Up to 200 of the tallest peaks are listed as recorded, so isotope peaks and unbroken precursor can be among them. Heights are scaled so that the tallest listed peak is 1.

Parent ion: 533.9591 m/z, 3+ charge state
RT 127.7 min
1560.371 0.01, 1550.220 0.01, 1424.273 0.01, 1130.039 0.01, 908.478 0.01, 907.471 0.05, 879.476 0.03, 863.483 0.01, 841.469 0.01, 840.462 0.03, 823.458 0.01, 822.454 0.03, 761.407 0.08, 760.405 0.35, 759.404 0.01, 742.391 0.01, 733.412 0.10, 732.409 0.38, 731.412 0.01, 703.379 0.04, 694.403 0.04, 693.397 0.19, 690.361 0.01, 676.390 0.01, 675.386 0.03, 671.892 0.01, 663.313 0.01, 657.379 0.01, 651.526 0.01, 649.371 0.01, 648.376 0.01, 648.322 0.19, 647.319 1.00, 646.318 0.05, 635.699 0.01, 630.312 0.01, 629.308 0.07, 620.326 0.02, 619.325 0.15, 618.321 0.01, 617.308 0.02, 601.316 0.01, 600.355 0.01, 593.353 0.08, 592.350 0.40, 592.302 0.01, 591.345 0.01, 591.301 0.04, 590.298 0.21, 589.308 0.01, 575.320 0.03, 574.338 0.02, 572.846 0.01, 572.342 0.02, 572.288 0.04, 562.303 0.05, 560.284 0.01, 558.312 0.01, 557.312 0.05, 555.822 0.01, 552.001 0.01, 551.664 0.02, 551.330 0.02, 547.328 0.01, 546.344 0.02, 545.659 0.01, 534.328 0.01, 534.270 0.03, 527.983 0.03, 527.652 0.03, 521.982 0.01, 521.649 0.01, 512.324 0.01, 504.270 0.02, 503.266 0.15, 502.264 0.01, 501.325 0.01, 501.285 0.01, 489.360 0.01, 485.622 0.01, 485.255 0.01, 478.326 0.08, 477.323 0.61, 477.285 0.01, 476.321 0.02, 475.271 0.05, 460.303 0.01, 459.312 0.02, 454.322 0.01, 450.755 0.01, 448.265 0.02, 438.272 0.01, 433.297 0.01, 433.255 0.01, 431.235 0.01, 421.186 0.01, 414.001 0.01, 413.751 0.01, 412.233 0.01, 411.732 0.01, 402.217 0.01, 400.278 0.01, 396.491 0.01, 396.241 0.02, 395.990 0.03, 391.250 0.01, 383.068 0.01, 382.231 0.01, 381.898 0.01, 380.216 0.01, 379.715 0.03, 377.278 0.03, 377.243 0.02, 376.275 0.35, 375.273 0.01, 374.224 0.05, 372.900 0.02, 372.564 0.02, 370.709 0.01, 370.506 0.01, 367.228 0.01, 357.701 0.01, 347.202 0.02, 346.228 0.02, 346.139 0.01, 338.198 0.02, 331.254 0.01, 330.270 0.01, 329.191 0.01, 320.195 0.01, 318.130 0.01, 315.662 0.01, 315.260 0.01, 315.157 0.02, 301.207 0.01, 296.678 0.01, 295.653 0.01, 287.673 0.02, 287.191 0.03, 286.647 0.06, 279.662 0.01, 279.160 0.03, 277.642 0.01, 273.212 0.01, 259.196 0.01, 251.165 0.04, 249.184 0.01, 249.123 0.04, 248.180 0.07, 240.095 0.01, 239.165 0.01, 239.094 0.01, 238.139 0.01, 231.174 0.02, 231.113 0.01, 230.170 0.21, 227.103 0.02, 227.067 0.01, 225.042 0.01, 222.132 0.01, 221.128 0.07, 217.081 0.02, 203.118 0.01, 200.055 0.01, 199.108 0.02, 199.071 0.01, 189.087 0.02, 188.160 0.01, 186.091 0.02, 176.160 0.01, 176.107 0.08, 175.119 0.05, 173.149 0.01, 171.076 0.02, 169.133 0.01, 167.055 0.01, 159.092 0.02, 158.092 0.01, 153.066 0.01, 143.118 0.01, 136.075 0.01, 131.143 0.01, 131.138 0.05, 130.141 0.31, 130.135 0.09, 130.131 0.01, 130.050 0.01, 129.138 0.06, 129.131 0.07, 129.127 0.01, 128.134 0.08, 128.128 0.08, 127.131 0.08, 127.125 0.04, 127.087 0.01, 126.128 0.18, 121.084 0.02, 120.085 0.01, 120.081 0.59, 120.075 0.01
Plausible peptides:
1. [+229.1629]-GSESGIFTN[+0.9840]TK[+229.1629] - 0.99
Mods: a TMT 6/10/11-plex tag on the N-terminus, deamidation on N9 and a TMT 6/10/11-plex tag on K11
Molecular formula: C64[13C]8H116N14[15N]2O24
Matched intensity: 83%
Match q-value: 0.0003
Taxon: Homo sapiens
Measured neutral mass: 1598.855 Da
Ions assigned:
647.319 → b5
477.323 → y2
120.081 → imm(F)
592.350 → y3
732.409 → a6
376.275 → y1
760.405 → b6
130.141 → tag reporter
230.170 → tag ion
590.298 → b4
693.397 → y4
648.322 → b5+i
126.128 → tag reporter
503.266 → b3
619.325 → a5
733.412 → a6+i
130.135 → tag reporter
761.407 → b6+i
478.326 → y2+i
593.353 → y3+i
127.131 → tag reporter
128.134 → tag reporter
128.128 → tag reporter
129.131 → tag reporter
221.128 → internal FT-CO
629.308 → b5-H2O
129.138 → tag reporter
562.303 → a4
475.271 → a3
131.138 → tag reporter
907.471 → b7
374.224 → b2
249.123 → internal FT
591.301 → b4+i
127.125 → tag reporter
572.288 → b4-H2O
694.403 → y4+i
675.386 → y4-H2O
840.462 → y5
377.278 → y1+i
879.476 → a7
575.320 → y3-NH3
287.191 → b1
822.454 → y5-H2O
121.084 → imm(F)+i
620.326 → a5+i
504.270 → b3+i
217.081 → internal SE
346.228 → a2
574.338 → y3-H2O
189.087 → internal SE-CO
287.673 → y3-H2O²⁺
338.198 → y4-H2O²⁺
347.202 → y4²⁺
459.312 → y2-H2O
231.174 → tag ion+i
411.732 → y5-H2O²⁺
592.302 → b4+2i
630.312 → b5-H2O+i
908.478 → b7+i
199.071 → internal SE-H2O
412.233 → y5-H2O²⁺+i
841.469 → y5+i
676.390 → y4-H2O+i
239.165 → y2²⁺
131.143 → tag reporter
318.130 → internal TN[+0.9840]T
259.196 → a1
823.458 → y5-H2O+i
485.255 → b3-H2O
742.391 → b6-H2O
231.113 → internal FT-H2O
296.678 → y3²⁺
129.127 → tag reporter
130.131 → tag reporter
222.132 → internal FT-CO+i

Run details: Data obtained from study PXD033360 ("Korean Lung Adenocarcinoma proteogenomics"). The sample is from Homo sapiens. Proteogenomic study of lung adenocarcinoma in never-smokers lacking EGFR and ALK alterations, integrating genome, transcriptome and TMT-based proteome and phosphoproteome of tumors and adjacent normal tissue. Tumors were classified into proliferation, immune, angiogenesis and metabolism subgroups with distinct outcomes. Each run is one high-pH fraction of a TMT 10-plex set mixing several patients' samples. Sample conditions: material: lung tissue; clinical group: never-smoker lung adenocarcinoma without EGFR or ALK alteration; extract: tryptic peptides, high-pH reversed-phase fraction, global proteome; fraction: 10. enzyme=trypsin. Instrument: Q Exactive; fragmentation: HCD.